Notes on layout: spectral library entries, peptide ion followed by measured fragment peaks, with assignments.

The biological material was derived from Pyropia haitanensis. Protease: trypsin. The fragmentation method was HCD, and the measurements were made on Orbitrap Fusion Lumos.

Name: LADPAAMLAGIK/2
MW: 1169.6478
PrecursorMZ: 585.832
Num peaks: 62
114.546 24
120.081 25
129.102 27 y1-H2O
136.076 54
141.103 73 int. PA-CO
147.112 74 y1
157.133 367 a2
169.097 110 int. PA
169.132 75
175.120 56
178.219 217
185.092 82 int. DP-CO
185.128 380 b2
185.164 63
213.086 94 int. DP
240.134 82 int. PAA
284.125 120 int. ADP
300.156 283 b3
312.159 38
317.217 61 y3
355.162 61 int. ADPA
371.175 68 int. PAAM
387.212 48
388.258 106 y4
436.260 554 y9^2+
464.207 46
476.255 70
484.261 76 int. PAAML
486.204 61
493.774 44 y10^2+
496.193 168
497.207 53
501.342 141 y5
507.276 55
524.775 92
525.275 93
529.307 45
553.344 93
555.313 200
555.803 77
557.255 47
568.302 50
576.312 62
576.815 99 parent-H2O^2+
577.301 62
599.283 52
612.310 123
632.384 240 y6
633.637 44
670.319 88 b7
703.420 409 y7
725.395 76
727.334 82
774.457 410 y8
840.422 58
871.129 53
871.510 999 y9
911.448 50
974.474 100
986.536 387 y10
1057.580 190 y11
1058.550 95
Chance of being right: 0.99